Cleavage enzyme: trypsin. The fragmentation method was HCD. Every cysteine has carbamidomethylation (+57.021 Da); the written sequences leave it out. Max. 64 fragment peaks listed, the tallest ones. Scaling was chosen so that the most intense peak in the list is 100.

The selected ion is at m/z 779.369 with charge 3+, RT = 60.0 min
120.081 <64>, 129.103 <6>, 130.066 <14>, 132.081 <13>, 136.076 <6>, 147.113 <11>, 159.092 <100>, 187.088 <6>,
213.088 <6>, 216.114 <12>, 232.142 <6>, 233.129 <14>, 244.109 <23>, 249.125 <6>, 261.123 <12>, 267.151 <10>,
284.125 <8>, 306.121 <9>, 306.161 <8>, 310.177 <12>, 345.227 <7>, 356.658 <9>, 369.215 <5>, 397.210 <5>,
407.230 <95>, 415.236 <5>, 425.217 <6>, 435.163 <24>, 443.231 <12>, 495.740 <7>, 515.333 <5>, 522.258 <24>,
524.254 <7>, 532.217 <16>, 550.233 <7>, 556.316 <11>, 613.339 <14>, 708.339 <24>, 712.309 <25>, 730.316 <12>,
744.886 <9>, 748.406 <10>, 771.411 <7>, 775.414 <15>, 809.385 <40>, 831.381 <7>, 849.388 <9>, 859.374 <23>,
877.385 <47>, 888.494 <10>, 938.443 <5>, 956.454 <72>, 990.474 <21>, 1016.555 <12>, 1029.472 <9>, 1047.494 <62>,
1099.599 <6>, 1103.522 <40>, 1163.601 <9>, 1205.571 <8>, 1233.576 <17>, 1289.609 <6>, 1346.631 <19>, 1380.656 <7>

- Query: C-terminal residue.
  Lysine [K].

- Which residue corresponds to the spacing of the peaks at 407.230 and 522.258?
  The gap is 115.028, which matches aspartate (D), residue mass 115.027.

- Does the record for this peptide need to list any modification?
  Yes. What should be reported: cyclisation to pyroglutamate on the N-terminus.

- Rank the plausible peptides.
  (-17.03)-QGHEPPTFIGWFFTWDPYK
Match confidence: confident, 99%

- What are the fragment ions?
  120.081: immonium F
129.103: y1-18
136.076: immonium Y
147.113: y1
159.092: immonium W
213.088: internal DP
216.114: internal GW-28
233.129: internal PY-28
244.109: internal GW
249.125: internal TF
261.123: internal PY
306.121: b3
310.177: y2
356.658: b7-18^2+
407.230: y3
435.163: b4
443.231: internal PPTF
495.740: b9^2+
522.258: y4
524.254: b10^2+
532.217: b5
550.233: internal FTWD
556.316: internal PPTFI
613.339: internal PPTFIG
708.339: y5
712.309: b7-18
730.316: b7
809.385: y6
849.388: a8
859.374: b8-18
877.385: b8
938.443: y7-18
956.454: y7
990.474: b9
1047.494: b10
1103.522: y8
1205.571: a11
1233.576: b11
1289.609: y9
1346.631: y10
1380.656: b12

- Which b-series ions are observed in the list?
  b3, b4, b5, b7, b8, b9, b10, b11 and b12.